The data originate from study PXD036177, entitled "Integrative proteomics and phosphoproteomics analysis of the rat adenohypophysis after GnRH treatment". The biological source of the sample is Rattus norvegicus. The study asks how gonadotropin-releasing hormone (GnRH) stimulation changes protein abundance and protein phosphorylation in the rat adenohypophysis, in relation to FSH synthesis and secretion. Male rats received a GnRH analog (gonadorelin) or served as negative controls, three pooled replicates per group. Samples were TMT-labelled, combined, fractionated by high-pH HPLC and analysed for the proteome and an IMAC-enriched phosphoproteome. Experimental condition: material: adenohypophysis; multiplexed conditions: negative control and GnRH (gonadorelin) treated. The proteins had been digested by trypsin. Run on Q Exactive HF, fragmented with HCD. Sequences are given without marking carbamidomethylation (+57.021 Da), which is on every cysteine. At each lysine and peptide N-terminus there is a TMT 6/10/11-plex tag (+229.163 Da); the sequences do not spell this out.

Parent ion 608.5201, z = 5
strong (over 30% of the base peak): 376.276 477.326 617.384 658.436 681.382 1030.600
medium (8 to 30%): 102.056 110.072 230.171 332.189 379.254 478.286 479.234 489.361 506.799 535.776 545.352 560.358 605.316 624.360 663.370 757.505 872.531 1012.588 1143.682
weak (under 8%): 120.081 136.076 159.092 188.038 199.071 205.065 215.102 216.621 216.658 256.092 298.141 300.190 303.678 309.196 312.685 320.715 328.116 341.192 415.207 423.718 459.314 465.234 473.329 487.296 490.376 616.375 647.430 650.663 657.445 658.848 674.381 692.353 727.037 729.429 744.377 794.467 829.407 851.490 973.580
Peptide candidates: {"YPDSHQLFVGNLPHDIDENELK": "90%"}
Theoretical neutral mass: 3037.5551 Da
Mass error: +3.0 ppm
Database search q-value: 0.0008
Order not shown by the fragments: Y1-D3, F8-V9, G10-N11, L12-D15, I16-E20
Annotation: 376.276 is y1, 489.361 is y2, 605.316 is b3, 692.353 is b4, 829.407 is b5, 415.207 is b5++, 479.234 is b6++, 535.776 is b7++, 658.848 is b9++, 744.377 is b11++, 650.663 is b15+++, 102.056 is Imm-E, 110.072 is Imm-H, 120.081 is Imm-F, 136.076 is Imm-Y, 230.171 is cleaved tag